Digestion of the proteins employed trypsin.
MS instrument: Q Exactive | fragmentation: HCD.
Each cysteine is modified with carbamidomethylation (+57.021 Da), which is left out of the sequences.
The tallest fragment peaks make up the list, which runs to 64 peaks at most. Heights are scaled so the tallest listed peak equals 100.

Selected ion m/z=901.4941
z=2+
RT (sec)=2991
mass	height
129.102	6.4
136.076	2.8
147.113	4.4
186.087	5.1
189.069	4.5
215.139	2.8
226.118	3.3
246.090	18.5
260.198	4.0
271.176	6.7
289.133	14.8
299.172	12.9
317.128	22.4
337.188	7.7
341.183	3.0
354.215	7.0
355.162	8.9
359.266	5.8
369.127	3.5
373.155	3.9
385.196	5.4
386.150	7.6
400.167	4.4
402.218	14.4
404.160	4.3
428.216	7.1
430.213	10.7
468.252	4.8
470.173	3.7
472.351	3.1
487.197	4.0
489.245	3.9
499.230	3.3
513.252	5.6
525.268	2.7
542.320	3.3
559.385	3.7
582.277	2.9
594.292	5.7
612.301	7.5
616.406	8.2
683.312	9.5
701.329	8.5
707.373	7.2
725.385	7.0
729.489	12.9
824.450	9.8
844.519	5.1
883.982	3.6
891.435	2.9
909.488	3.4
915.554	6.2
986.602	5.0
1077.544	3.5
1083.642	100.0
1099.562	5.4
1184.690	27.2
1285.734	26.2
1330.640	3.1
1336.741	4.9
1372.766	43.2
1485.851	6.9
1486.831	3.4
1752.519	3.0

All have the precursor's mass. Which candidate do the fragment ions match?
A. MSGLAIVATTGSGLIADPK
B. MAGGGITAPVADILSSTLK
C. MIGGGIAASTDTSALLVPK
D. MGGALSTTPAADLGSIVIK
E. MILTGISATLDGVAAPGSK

D (MGGALSTTPAADLGSIVIK).

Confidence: almost certain
Fragment ions: y1-H2O = 129.102, y1 = 147.113, GGA internal = 186.087, b2 = 189.069, b3 = 246.090, y2 = 260.198, a4 = 289.133, GGAL internal = 299.172, b4 = 317.128, TPAA internal = 341.183, PAAD internal = 355.162, y3 = 359.266, a5 = 402.218, b5 = 430.213, y4 = 472.351, b6-H2O = 499.230, PAADLG internal = 525.268, y11²⁺ = 542.320, y5 = 559.385, y6 = 616.406, b8-H2O = 701.329, y7 = 729.489, y8 = 844.519, y9 = 915.554, y10 = 986.602, y11 = 1083.642, y12 = 1184.690, y13 = 1285.734, b15 = 1330.640, y14 = 1372.766, y15 = 1485.851